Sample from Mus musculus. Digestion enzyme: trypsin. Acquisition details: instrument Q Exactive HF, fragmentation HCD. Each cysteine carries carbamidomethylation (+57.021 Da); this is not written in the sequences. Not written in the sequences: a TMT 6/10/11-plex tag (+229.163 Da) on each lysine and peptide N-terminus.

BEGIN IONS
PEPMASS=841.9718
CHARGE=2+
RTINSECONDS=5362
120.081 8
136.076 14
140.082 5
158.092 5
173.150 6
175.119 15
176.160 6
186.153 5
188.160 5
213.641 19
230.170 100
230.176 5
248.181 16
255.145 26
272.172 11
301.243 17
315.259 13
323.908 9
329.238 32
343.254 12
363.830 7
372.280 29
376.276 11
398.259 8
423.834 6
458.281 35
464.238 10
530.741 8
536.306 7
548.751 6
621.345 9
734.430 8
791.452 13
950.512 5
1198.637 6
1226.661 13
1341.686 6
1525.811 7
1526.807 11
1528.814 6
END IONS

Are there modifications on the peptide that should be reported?
Negative.

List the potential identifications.
LDYLGVSYGLTPR
Posterior probability: 99%

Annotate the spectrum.
136.076 [immonium Y]; 158.092 [y_1-NH3]; 175.119 [y_1]; 230.170 [whole tag]; 255.145 [y_2-NH3]; 272.172 [y_2]; 315.259 [a_1]; 343.254 [b_1]; 458.281 [b_2]; 621.345 [b_3]; 734.430 [b_4]; 791.452 [b_5]

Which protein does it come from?
RNA cytidine acetyltransferase (Nat10, Q8K224), residues 706 to 718.